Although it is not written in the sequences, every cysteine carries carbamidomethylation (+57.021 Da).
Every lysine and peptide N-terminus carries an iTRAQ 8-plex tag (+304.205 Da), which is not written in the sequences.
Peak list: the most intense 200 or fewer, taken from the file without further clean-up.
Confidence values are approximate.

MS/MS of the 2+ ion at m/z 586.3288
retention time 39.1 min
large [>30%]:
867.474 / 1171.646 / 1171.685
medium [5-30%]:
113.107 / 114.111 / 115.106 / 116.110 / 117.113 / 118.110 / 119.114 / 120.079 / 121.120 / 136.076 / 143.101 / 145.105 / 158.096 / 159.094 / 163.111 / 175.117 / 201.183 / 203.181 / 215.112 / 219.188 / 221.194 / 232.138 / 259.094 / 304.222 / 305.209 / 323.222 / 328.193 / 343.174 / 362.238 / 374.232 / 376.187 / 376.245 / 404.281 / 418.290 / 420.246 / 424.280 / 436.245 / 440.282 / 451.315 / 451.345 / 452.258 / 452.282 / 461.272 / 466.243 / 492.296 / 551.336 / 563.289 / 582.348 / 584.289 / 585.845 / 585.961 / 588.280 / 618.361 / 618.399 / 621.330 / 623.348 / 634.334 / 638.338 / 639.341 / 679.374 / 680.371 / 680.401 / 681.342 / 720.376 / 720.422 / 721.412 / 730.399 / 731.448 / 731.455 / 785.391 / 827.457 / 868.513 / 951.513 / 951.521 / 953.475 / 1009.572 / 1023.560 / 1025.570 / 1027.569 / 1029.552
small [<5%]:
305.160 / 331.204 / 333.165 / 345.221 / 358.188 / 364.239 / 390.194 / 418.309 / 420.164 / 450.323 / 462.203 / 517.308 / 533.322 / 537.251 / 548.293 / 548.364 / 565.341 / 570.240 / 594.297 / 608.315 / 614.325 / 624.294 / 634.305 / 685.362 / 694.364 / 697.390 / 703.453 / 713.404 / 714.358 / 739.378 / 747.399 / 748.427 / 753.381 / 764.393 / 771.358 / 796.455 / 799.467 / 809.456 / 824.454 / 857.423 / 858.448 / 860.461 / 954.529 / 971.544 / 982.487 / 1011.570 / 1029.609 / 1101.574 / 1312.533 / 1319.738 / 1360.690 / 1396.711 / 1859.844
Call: FVEFLGR - 90%
Formula: C49[13C]7H86N13[15N]O13 | Theoretical neutral mass: 1170.6704 Da | Bonds covered: 6 of 6 | Neutral mass: 1170.643 Da | Order taken from the database: none
Peak assignments:
  113.11 reporter ion
  114.11 reporter ion
  115.11 reporter ion
  116.11 reporter ion
  117.11 reporter ion
  118.11 reporter ion
  119.11 reporter ion
  121.12 reporter ion
  158.10 y1-NH3
  175.12 y1
  215.11 y2-NH3
  232.14 y2
  305.21 cleaved tag
  328.19 y3-NH3
  345.22 y3
  424.28 a1
  452.28 b1
  492.30 y4
  533.32 b2-H2O
  551.34 b2
  621.33 y5
  680.40 b3
  720.42 y6
  799.47 a4
  809.46 b4-H2O
  827.46 b4
  1171.69 precursor

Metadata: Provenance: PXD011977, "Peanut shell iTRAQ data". Origin (species): Arachis hypogaea. The sample: run type: fraction series; material: shell; extract: high-pH reversed-phase peptide fraction; itraq channels: mixed treatment conditions. Cleavage enzyme: trypsin. Instrument = TripleTOF 5600.